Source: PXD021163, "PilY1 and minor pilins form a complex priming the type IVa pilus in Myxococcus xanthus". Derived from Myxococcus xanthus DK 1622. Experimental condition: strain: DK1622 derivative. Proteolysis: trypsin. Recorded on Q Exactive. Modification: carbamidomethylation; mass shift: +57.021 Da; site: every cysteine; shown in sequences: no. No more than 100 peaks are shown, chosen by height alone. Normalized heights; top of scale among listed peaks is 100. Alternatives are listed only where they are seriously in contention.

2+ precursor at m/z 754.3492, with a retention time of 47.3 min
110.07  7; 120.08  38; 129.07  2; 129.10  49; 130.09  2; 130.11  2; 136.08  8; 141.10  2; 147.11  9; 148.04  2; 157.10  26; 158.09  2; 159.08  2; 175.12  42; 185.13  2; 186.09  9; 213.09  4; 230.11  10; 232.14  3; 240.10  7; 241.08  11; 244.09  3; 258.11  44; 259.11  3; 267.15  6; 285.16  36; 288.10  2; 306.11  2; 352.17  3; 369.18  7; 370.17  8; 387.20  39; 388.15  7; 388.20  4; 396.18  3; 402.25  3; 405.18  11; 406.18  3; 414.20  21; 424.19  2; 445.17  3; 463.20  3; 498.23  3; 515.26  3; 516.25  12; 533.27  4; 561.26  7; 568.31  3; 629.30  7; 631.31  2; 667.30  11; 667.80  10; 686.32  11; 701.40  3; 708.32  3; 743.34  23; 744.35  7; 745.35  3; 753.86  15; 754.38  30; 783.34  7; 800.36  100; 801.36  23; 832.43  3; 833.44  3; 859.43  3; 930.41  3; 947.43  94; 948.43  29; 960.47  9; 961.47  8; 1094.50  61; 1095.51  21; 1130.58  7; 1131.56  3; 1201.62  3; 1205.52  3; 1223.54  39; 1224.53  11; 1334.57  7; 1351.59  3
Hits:
* GVQEFFGGGNQPDR [very strong, 99%]
Mods: none; Precursor mass error: -0.9 ppm; Explained intensity: 79%; Bond coverage: 11 of 13; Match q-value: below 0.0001; Protein: DUF676 domain-containing protein (MXAN_2037, Q1DAQ6); Location: 75-88; Taxon: Myxococcus xanthus
Ions assigned: y(1) at 175.12 | y(3) at 387.20 | y(4) at 515.26 | y(5) at 629.30 | y(6) at 686.32 | y(7) at 743.34 | y(8) at 800.36 | y(9) at 947.43 | y(10) at 1094.50 | y(11) at 1223.54 | y(12) at 1351.59 | b(2) at 157.10 | b(3) at 285.16 | b(4) at 414.20 | y(1)-NH3 at 158.09 | y(3)-NH3 at 370.17 | y(4)-NH3 at 498.23 | y(8)-NH3 at 783.34 | y(9)-NH3 at 930.41 | y(11)-H2O at 1205.52 | y(12)-NH3 at 1334.57 | y(12)-H2O^2 at 667.30 | b(3)-H2O at 267.15 | b(4)-H2O at 396.18 | a(2) at 129.10 | int. PD at 213.09 | int. QE-CO at 230.11 | int. QE-H2O at 240.10 | int. QE at 258.11 | int. FFG at 352.17 | int. QEF at 405.18 | int. EFF at 424.19 | immonium F at 120.08 | a(2) iso1 at 130.11 | int. QE iso1 at 259.11 | y(3) iso1 at 388.20 | int. QEF iso1 at 406.18 | y(12)-H2O^2 iso1 at 667.80 | y(7) iso1 at 744.35 | y(7) iso2 at 745.35 | y(8) iso1 at 801.36 | y(9) iso1 at 948.43 | y(10) iso1 at 1095.51